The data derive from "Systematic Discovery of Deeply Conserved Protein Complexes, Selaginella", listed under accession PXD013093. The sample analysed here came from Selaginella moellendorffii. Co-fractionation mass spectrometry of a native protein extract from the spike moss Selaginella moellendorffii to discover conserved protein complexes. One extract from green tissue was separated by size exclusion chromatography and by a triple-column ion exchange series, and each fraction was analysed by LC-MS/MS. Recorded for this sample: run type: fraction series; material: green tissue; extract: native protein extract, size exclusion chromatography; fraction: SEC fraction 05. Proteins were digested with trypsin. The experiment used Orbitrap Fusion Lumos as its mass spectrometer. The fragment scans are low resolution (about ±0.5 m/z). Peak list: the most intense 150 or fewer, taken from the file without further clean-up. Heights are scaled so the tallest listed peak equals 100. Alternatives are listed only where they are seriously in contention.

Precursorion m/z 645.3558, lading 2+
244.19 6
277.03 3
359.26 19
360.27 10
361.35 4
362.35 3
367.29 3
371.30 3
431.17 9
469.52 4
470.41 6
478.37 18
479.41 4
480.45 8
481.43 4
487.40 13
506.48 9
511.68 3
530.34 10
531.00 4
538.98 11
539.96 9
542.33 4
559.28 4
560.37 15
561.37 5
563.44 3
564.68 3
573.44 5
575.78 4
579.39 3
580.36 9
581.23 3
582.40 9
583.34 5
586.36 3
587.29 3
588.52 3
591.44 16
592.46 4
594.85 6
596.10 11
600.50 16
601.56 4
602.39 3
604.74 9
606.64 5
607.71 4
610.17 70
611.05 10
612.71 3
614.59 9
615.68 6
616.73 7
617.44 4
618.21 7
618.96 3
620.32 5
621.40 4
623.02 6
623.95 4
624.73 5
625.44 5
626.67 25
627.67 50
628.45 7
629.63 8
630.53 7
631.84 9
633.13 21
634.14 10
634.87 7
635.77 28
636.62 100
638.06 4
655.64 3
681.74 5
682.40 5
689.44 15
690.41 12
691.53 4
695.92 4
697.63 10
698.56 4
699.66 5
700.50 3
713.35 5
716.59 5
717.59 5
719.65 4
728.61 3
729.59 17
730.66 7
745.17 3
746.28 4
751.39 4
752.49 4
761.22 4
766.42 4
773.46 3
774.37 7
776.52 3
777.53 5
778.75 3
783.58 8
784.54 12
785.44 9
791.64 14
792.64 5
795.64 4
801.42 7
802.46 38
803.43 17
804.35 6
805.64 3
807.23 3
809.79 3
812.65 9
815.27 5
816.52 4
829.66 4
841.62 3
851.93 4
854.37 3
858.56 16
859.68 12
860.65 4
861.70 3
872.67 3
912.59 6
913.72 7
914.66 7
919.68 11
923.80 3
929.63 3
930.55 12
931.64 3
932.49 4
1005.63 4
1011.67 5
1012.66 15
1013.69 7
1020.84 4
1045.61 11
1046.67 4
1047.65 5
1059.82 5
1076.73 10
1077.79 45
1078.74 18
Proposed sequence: VIGTQTVLESSR
Confidence: confident
Modifications: none
Chemical formula: C54H96N16O20
Monoisotopic mass: 1288.6987 Da
Intensity explained: 23%
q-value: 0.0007
Fragment matches: {"371.30": "b4", "478.37": "y4", "479.41": "y4+i", "582.40": "b6-H2O", "591.44": "y5", "592.46": "y5+i", "596.10": "y11²⁺", "600.50": "b6", "601.56": "b6+i", "636.62": "precursor-H2O²⁺", "699.66": "b7", "791.64": "y7", "792.64": "y7+i", "812.65": "b8", "919.68": "y8", "1011.67": "b10-NH3", "1077.79": "y10", "1078.74": "y10+i"}